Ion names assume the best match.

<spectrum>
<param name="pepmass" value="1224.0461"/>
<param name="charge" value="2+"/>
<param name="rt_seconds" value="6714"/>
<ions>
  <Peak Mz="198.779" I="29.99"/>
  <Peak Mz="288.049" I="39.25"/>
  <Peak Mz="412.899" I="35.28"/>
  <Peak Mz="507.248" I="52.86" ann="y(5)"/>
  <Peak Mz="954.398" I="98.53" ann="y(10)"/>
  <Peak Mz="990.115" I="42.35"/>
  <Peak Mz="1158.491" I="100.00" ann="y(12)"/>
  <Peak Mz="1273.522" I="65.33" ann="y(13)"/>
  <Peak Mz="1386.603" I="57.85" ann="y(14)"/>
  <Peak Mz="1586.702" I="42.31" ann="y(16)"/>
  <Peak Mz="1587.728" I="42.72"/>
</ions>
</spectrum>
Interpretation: SSAVDWSQSLIN(deam)GFGSSSEGSSEK, probable, 90%
Mods: deamidation on N12; Molecular formula: C102H155N27O43; Calculated mass: 2446.0772 Da; Matched intensity: 69%; Cleavages seen: 6 of 23; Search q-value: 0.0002; Protein: DmX-like protein 1 (DMXL1, Q9Y485); Location: 1919-1942; Residues whose order the peaks leave open: S1-Q8, S9-L10, G13-F14, G15-E19, G20-K24

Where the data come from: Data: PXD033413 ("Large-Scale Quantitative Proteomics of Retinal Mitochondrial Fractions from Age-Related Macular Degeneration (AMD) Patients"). The analysed material came from Homo sapiens. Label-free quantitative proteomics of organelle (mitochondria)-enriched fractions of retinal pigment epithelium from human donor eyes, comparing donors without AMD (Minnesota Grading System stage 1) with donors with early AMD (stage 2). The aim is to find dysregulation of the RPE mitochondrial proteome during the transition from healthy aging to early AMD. The sample: material: retinal pigment epithelium, organelle-enriched fraction; clinical group: early AMD (Minnesota Grading System stage 2). The protease used was trypsin. What were the spectra measured on? Orbitrap Fusion Lumos.